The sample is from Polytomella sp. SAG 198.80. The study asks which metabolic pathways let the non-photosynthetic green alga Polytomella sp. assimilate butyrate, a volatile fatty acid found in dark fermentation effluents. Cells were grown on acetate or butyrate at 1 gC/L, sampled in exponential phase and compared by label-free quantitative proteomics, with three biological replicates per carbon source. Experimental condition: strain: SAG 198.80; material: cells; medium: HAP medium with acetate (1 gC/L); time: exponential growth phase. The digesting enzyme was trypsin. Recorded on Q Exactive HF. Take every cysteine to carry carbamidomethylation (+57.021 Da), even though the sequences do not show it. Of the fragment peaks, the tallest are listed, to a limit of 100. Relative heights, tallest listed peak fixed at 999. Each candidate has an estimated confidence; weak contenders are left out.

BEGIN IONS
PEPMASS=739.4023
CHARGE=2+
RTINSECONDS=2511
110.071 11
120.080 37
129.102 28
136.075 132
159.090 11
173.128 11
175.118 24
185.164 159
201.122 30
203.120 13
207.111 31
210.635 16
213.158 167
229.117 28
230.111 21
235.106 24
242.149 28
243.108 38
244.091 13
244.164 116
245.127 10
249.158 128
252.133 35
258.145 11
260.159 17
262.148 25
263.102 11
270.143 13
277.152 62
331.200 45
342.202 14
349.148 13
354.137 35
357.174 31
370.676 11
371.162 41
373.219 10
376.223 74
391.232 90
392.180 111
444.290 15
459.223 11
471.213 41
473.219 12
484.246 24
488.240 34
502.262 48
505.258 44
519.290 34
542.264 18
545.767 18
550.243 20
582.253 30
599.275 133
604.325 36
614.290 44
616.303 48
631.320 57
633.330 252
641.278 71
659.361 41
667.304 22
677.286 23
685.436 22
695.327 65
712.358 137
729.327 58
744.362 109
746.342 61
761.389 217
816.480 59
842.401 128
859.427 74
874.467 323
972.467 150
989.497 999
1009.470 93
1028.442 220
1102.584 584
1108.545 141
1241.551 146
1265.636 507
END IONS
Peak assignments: 244.164 -> y2, 391.232 -> y3, 519.290 -> y4, 633.330 -> y5, 761.389 -> y6, 874.467 -> y7, 989.497 -> y8, 1102.584 -> y9, 1265.636 -> y10, 213.158 -> b2, 376.223 -> b3, 604.325 -> b5, 129.102 -> y1-H2O, 373.219 -> y3-H2O, 502.262 -> y4-NH3, 616.303 -> y5-NH3, 744.362 -> y6-NH3, 972.467 -> y8-NH3, 185.164 -> a2, 201.122 -> int(LD-CO), 229.117 -> int(LD), 242.149 -> int(LQ), 243.108 -> int(QN), 245.127 -> int(FP), 249.158 -> int(LY-CO), 277.152 -> int(LY), 342.202 -> int(LDL), 357.174 -> int(DLQ), 392.180 -> int(YLD), 471.213 -> int(DLQN), 484.246 -> int(LQNQ), 120.080 -> F immonium, 136.075 -> Y immonium
Interpretation: VLYLDLQNQFPK
Confidence: almost certain
Mods: none | Chemical formula: C70H108N16O19 | Monoisotopic mass: 1476.7977 Da | Intensity explained: 68% | Bond coverage: 9 of 11 | Neutral mass: 1476.790 Da | Residues the ladder does not order: V1-L2, P11-K12